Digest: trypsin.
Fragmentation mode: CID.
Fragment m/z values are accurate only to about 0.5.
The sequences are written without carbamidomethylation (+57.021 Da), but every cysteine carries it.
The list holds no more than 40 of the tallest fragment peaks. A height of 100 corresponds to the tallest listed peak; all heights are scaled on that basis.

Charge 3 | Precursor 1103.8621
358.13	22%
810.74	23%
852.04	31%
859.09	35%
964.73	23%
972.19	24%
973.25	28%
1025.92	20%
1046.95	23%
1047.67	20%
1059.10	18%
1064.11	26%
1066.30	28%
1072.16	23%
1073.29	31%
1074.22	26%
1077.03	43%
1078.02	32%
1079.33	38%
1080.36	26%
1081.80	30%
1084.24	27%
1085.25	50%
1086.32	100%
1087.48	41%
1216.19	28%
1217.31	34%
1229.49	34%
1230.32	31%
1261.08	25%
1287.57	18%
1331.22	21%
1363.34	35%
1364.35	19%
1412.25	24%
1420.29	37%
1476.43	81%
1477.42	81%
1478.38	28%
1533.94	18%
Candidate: NQEDYSDPQALSDLLGSLFN[Deamidated]ELSTEAINPK
Match confidence: 0.80
Peak annotations:
1476.43 → y13
1477.42 → y13 iso1
1077.03 → b9
1420.29 → b26^2
859.09 → y8
1363.34 → y12
1229.49 → y23^2
1078.02 → b9 iso1
852.04 → b7
1081.80 → y20^2
1216.19 → y11
1084.24 → y10-17
1261.08 → b11
1412.25 → y26^2
972.19 → y9
964.73 → b18-18^2
810.74 → y15^2
358.13 → y3
1331.22 → b12-17
1047.67 → b19^2
1364.35 → y12 iso1
1059.10 → b9-18
1287.57 → y24^2
1533.94 → y28^2 or b28^2